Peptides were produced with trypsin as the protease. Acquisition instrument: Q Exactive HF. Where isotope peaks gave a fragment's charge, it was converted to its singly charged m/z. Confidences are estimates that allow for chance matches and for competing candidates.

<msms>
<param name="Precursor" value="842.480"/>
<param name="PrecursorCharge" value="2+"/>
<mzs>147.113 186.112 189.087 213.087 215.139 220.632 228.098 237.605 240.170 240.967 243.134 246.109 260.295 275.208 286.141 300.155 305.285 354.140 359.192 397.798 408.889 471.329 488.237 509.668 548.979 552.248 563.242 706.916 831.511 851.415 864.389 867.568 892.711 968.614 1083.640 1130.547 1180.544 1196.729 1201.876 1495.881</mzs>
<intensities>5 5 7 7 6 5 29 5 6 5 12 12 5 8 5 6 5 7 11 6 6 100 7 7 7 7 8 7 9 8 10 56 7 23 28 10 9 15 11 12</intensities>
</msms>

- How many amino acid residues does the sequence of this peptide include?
  Its length is 16 residues.

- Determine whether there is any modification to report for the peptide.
  Modifications to report: none.

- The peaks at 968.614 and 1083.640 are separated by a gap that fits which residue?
  For a gap of 115.026, the match is aspartate (D), with residue mass 115.027.

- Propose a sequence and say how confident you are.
  STGLELDTPSLVPVKK - very strong, 99%

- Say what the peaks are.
    471.329 y4
  867.568 y8
  228.098 b3-H2O
  1083.640 y10
  968.614 y9
  1196.729 y11
  243.134 internal LE
  1495.881 y14
  246.109 b3
  359.192 b4
  275.208 y2
  488.237 b5
  189.087 b2
  300.155 internal GLE
  215.139 internal LE-CO
  147.113 y1
  286.141 internal TPS